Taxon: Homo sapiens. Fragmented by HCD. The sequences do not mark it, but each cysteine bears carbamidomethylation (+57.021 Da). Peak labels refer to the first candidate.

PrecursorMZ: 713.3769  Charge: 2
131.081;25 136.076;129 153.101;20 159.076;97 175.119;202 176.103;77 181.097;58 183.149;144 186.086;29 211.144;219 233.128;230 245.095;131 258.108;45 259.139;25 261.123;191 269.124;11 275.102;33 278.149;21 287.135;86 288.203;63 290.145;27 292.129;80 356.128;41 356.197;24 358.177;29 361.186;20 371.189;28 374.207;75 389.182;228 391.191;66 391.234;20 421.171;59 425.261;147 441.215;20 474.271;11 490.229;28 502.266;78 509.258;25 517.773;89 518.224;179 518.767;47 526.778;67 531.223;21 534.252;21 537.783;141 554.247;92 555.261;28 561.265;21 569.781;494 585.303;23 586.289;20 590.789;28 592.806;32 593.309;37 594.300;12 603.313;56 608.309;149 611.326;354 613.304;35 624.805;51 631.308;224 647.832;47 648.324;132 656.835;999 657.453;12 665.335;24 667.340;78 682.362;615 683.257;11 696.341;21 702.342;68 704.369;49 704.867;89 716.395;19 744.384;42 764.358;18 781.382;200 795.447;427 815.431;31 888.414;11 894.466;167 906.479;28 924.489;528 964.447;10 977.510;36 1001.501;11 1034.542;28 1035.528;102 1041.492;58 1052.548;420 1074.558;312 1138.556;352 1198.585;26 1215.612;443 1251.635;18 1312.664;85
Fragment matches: 175.119 y_1+, 288.203 y_2+, 425.261 y_3+, 611.326 y_5+, 682.362 y_6+, 795.447 y_7+, 924.489 y_8+, 1052.548 y_9+, 526.778 y_9++, 1215.612 y_10+, 608.309 y_10++, 1312.664 y_11+, 656.835 y_11++, 211.144 b_2+, 374.207 b_3+, 502.266 b_4+, 631.308 b_5+, 815.431 b_7+, 1001.501 b_9+, 1138.556 b_10+, 569.781 b_10++, 1251.635 b_11+, 594.300 y_5-NH3+, 665.335 y_6-NH3+, 906.479 y_8-H2O+, 1034.542 y_9-H2O+, 1035.528 y_9-NH3+, 517.773 y_9-H2O++, 1198.585 y_10-NH3+, 647.832 y_11-H2O++, 648.324 y_11-NH3++, 356.197 b_3-H2O+, 613.304 b_5-H2O+, 561.265 b_10-NH3++, 183.149 a_2+, 474.271 a_4+, 603.313 a_5+, 704.369 parent-H2O++, 704.867 parent-NH3++, 233.128 int(PY-CO), 258.108 int(QE), 261.123 int(PY), 292.129 int(YQ), 389.182 int(PYQ), 421.171 int(YQE), 518.224 int(PYQE), 534.252 int(YQEI), 702.342 int(PYQEIA), 136.076 Y immonium
Suggested sequence: IPYQEIAGEHLR
Match probability: 0.99
Modifications: none; Precursor mass error: -1.4 ppm; Matched intensity: 77%; Cleavages seen: 10 of 11; Observed mass: 1424.739 Da; Residues the ladder does not order: G8-E9